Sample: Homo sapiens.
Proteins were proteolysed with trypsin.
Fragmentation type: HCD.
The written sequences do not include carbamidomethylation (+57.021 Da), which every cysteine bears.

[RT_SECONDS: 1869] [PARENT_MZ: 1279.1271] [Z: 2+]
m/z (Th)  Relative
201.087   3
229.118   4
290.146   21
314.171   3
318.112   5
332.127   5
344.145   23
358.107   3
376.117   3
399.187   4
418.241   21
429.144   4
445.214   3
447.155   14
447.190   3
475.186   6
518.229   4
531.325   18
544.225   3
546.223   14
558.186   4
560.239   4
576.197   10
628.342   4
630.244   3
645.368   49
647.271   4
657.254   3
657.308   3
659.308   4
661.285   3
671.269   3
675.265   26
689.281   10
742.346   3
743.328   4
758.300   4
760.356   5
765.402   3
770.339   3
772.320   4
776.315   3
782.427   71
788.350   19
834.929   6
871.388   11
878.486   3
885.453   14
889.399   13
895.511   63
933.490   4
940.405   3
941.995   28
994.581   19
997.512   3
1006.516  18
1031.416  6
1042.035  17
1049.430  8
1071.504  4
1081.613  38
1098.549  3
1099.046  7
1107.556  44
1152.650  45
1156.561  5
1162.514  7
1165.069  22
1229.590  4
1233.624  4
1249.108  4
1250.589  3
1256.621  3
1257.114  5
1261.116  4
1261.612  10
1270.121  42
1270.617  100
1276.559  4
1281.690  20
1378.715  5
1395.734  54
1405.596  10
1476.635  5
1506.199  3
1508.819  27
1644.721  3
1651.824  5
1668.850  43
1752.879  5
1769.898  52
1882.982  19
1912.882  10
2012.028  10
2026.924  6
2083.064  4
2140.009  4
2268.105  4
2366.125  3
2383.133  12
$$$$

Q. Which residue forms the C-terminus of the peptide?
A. Arginine, written R.

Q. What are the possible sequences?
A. VEDMAELTCLNEASVLHNLKDR - almost certain, 99%

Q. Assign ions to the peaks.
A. {"y2": 290.146, "y3": 418.241, "y4": 531.325, "y5": 645.368, "y6": 782.427, "y7": 895.511, "y8": 994.581, "y9": 1081.613, "y10": 1152.650, "y11": 1281.690, "y12": 1395.734, "y13": 1508.819, "y14": 1668.850, "y14^2": 834.929, "y15": 1769.898, "y15^2": 885.453, "y16": 1882.982, "y16^2": 941.995, "y17": 2012.028, "y17^2": 1006.516, "y18": 2083.064, "y18^2": 1042.035, "y19^2": 1107.556, "y20^2": 1165.069, "y21^2": 1229.590, "b2": 229.118, "b3": 344.145, "b4": 475.186, "b5": 546.223, "b6": 675.265, "b7": 788.350, "b8": 889.399, "b9": 1049.430, "b10": 1162.514, "b11": 1276.559, "b12": 1405.596, "b13": 1476.635, "b17": 1912.882, "b18": 2026.924, "b19": 2140.009, "b20": 2268.105, "b21": 2383.133, "y5-NH3": 628.342, "y6-NH3": 765.402, "y7-NH3": 878.486, "y12-NH3": 1378.715, "y14-NH3": 1651.824, "y15-NH3": 1752.879, "y16-NH3^2": 933.490, "y17-H2O^2": 997.512, "y19-H2O^2": 1098.549, "y19-NH3^2": 1099.046, "y20-NH3^2": 1156.561, "b6-H2O": 657.254, "b7-H2O": 770.339, "b8-H2O": 871.388, "b9-H2O": 1031.416, "b15-H2O": 1644.721, "a4": 447.190, "a5": 518.229, "a6": 647.271, "a7": 760.356, "parent-H2O^2": 1270.121, "parent-NH3^2": 1270.617, "int. AE": 201.087, "int. AEL": 314.171, "int. DMA": 318.112, "int. MAE": 332.127, "int. EDM-H2O": 358.107, "int. EDM": 376.117, "int. MAEL": 445.214, "int. EDMA": 447.155}

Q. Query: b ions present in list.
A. b2, b3, b4, b5, b6, b7, b8, b9, b10, b11, b12, b13, b17, b18, b19, b20 and b21.

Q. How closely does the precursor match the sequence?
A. Calc. m/z 1279.1229, error +3.3 ppm.

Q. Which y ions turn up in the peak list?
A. y2, y3, y4, y5, y6, y7, y8, y9, y10, y11, y12, y13, y14, y15, y16, y17, y18, y19, y20 and y21.

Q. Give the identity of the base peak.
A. Ion parent-NH3^2 is the peak at m/z 1270.617: the whole peptide after loss of ammonia.